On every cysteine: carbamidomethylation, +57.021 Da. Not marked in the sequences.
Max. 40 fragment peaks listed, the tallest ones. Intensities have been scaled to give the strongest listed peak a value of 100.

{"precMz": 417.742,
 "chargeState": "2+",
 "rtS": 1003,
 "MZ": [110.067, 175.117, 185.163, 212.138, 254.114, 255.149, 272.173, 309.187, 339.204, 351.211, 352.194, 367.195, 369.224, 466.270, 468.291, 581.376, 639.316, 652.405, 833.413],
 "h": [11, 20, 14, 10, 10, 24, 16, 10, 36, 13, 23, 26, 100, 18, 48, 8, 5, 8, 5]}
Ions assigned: 175.117 = y1+ +R; 272.173 = y2+ +P; 369.224 = y3+ +P; 468.291 = y4+ +V; 581.376 = y5+ +I; 652.405 = y6+ +A; 254.114 = b3+ +[Gln->pyro-Glu]-QAA; 367.195 = b4+ +I; 466.270 = b5+ +V; 255.149 = y2-NH3+; 351.211 = y3-H2O+; 352.194 = y3-NH3+; 339.204 = a4+
Putative IDs:
1. [Gln->pyro-Glu]-QAAIVPPR: 90%
Modifications: cyclisation to pyroglutamate on the N-terminus; Molecular formula: C38H63N11O10; Theoretical neutral mass: 833.4759 Da; Intensity explained: 86%; Bonds covered: 6 of 7; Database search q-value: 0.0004; Observed mass: 833.469 Da

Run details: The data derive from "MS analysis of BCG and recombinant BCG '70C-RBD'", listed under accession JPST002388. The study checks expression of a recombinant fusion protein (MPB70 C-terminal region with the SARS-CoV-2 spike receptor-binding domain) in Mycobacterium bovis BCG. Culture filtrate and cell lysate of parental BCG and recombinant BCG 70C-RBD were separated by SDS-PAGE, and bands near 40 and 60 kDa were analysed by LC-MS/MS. Recorded for this sample: organism: Mycobacterium bovis BCG; medium: Sauton medium; extract: SDS-PAGE gel band, in-gel trypsin digest. The protease here was trypsin. Mass spectrometer: TripleTOF 5600.